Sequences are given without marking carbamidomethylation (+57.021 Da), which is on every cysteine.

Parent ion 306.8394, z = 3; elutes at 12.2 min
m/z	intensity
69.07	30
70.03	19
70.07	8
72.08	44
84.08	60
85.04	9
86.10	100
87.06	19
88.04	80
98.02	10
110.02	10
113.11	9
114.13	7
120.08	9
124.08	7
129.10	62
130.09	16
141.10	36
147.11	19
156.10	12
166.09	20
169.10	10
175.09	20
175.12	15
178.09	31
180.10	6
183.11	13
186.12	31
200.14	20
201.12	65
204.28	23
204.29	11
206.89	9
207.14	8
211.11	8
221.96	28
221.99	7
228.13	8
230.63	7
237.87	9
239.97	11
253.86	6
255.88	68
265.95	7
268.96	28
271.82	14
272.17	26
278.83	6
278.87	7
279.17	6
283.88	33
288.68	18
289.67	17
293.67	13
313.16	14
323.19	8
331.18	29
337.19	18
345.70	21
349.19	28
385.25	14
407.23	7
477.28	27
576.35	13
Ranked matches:
* DINVKW(+15.99)K: high
Modified residues: oxidation on W6 | Elemental formula: C42H67N11O12 | Calculated monoisotopic mass: 917.4971 Da | Mass error: -0.8 ppm | Order not shown by the fragments: D1-I2
Peak annotations:
69.07	30	n/a
70.03	19	n/a
70.07	8	n/a
72.08	44	imm V
84.08	60	imm K-17
85.04	9	n/a
86.10	100	imm L/I
87.06	19	imm N
88.04	80	a1
98.02	10	n/a
110.02	10	n/a
113.11	9	n/a
114.13	7	n/a
120.08	9	n/a
124.08	7	n/a
129.10	62	y1-18
130.09	16	y1-17
141.10	36	n/a
147.11	19	y1
156.10	12	n/a
166.09	20	n/a
169.10	10	n/a
175.09	20	n/a
175.12	15	n/a
178.09	31	n/a
180.10	6	n/a
183.11	13	n/a
186.12	31	n/a
200.14	20	n/a
201.12	65	a2
204.28	23	n/a
204.29	11	n/a
206.89	9	n/a
207.14	8	n/a
211.11	8	b2-18
221.96	28	n/a
221.99	7	n/a
228.13	8	n/a
230.63	7	y3-17^2+
237.87	9	n/a
239.97	11	n/a
253.86	6	n/a
255.88	68	n/a
265.95	7	n/a
268.96	28	n/a
271.82	14	n/a
272.17	26	n/a
278.83	6	n/a
278.87	7	n/a
279.17	6	n/a
283.88	33	n/a
288.68	18	y4^2+
289.67	17	n/a
293.67	13	n/a
313.16	14	n/a
323.19	8	n/a
331.18	29	y2-18
337.19	18	y5-17^2+
345.70	21	y5^2+
349.19	28	y2
385.25	14	n/a
407.23	7	n/a
477.28	27	y3
576.35	13	y4

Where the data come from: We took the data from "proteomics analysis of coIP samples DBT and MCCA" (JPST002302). Source organism: Mus musculus. Sample details: genotype: wild type; treatment: IgG control pull-down. The protease here was trypsin. Tandem mass spectra were obtained on Q Exactive by means of HCD fragmentation.